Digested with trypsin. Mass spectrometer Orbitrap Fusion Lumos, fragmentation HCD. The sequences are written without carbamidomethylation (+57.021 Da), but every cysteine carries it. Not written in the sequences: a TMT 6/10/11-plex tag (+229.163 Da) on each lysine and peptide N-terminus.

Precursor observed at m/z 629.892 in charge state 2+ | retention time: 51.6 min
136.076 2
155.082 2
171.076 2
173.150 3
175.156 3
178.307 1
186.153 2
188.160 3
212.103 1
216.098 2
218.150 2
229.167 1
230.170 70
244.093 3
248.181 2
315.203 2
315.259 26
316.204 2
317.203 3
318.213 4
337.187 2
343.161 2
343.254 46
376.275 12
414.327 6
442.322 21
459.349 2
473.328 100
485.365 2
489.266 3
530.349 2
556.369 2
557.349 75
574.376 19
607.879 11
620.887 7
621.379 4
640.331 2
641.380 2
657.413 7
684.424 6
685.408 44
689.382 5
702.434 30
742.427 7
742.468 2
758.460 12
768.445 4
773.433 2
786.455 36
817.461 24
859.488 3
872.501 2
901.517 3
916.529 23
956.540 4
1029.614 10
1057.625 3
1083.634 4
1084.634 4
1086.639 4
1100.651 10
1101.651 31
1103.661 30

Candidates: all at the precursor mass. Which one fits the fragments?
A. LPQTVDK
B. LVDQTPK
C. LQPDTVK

Result: B, LVDQTPK. The b and y ion matches total 3 for A, 11 for B and 3 for C.

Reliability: confident
Ions assigned:
| m/z | ion |
|---|---|
| 216.098 | int. DQ-CO |
| 230.170 | tag ion |
| 244.093 | int. DQ |
| 315.259 | a1 |
| 343.161 | int. VDQ |
| 343.254 | b1 |
| 376.275 | y1 |
| 414.327 | a2 |
| 442.322 | b2 |
| 473.328 | y2 |
| 556.369 | y3-H2O |
| 557.349 | b3 |
| 574.376 | y3 |
| 620.887 | precursor-H2O 2+ |
| 621.379 | precursor-NH3 2+ |
| 657.413 | a4 |
| 684.424 | y4-H2O |
| 685.408 | b4 |
| 702.434 | y4 |
| 758.460 | a5 |
| 768.445 | b5-H2O |
| 786.455 | b5 |
| 817.461 | y5 |
| 916.529 | y6 |